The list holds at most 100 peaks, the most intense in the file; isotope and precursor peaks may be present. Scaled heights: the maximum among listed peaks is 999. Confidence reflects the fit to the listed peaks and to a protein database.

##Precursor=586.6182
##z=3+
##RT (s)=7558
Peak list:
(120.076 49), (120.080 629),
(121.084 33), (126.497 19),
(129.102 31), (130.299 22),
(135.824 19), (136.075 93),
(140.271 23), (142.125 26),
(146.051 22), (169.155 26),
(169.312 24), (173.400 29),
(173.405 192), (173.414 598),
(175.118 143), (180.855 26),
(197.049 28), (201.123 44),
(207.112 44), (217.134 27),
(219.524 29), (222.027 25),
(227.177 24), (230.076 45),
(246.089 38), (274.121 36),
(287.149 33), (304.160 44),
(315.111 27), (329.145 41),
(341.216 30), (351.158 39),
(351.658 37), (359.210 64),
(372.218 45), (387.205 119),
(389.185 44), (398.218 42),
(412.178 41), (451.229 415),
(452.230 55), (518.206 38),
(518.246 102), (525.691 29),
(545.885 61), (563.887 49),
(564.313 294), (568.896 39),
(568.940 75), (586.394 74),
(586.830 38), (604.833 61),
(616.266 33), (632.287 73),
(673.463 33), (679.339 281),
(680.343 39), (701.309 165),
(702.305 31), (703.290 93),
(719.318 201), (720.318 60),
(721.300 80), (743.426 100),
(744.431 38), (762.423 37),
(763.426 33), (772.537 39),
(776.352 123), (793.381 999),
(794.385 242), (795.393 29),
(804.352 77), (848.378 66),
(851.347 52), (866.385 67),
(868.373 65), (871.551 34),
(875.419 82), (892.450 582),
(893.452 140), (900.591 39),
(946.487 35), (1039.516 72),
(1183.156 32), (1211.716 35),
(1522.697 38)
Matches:
1. AMGIMNSFLNDIFER (highly likely)
PTMs: none
Theoretical neutral mass: 1756.8277 Da
Precursor mass error: +2.9 ppm
Matched intensity: 39%
Bond coverage: 6 of 14
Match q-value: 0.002
Observed mass: 1756.833 Da
Order taken from the database: A1-L9
Peak labels: 120.080 is imm F; 121.084 is imm F iso1; 175.118 is y1; 304.160 is y2; 451.229 is y3; 452.230 is y3 iso1; 564.313 is y4; 679.339 is y5; 680.343 is y5 iso1; 776.352 is y6-NH3; 793.381 is y6; 794.385 is y6 iso1; 795.393 is y6 iso2

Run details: Taxonomy: Homo sapiens. enzyme=trypsin. Tandem mass spectra were obtained on Orbitrap Fusion by means of HCD fragmentation.